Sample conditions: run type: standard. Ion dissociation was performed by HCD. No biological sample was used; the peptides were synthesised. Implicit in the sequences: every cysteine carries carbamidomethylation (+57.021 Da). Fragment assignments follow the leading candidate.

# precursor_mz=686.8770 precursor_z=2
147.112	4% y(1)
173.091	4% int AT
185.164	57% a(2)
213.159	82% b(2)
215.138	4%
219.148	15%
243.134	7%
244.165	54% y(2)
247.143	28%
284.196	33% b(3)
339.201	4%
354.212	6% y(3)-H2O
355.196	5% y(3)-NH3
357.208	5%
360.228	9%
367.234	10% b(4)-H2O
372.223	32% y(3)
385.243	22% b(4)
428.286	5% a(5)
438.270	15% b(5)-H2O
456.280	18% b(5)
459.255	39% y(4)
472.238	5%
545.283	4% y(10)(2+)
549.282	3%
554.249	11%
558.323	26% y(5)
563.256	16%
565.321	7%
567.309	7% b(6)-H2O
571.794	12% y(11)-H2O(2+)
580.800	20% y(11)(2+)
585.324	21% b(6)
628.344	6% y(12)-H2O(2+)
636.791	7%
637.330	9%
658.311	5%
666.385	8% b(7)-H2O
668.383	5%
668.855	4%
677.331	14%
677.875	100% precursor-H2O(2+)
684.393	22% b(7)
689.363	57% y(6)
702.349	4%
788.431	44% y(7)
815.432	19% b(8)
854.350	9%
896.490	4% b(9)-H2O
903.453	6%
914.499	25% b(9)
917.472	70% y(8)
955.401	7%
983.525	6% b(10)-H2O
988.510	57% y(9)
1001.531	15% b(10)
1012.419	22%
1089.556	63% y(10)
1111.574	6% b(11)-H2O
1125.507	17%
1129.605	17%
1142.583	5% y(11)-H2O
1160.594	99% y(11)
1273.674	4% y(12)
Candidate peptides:
- VLATAEVMVSQPK | confident
Theoretical neutral mass: 1371.7432 Da
Mass error: -2.7 ppm
Matched intensity: 82%
Bond coverage: 12 of 12
Order not shown by the fragments: none